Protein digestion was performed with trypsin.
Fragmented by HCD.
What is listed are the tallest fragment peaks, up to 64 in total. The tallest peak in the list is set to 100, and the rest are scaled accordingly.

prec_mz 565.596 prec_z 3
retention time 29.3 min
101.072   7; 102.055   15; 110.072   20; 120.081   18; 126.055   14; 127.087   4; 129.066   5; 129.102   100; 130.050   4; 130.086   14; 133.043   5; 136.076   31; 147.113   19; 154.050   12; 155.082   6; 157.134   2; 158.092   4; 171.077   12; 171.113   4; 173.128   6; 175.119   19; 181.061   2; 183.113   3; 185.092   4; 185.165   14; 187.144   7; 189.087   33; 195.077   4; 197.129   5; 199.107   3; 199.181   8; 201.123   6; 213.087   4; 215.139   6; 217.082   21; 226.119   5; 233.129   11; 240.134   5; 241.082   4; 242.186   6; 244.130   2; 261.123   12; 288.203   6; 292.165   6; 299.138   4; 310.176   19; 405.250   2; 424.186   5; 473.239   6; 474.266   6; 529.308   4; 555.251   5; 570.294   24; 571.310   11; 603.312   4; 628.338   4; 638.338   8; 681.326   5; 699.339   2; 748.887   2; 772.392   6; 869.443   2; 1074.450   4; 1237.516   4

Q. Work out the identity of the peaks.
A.
| m/z | ion |
|---|---|
| 101.072 | imm Q |
| 102.055 | imm E |
| 129.102 | y1-H2O |
| 130.086 | y1-NH3 |
| 133.043 | imm C(cam) |
| 136.076 | imm Y |
| 147.113 | y1 |
| 189.087 | a2 |
| 217.082 | b2 |
| 292.165 | y2-H2O |
| 310.176 | y2 |
| 405.250 | internal IKY |
| 424.186 | internal PYY |
| 473.239 | y3 |
| 570.294 | y4 |
| 603.312 | b5-H2O |
| 681.326 | y5-H2O |
| 699.339 | y5 |
| 1074.450 | y8 |
| 1237.516 | y9 |

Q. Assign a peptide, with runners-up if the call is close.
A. SEIKYSC(cam)QEPYYK, 0.99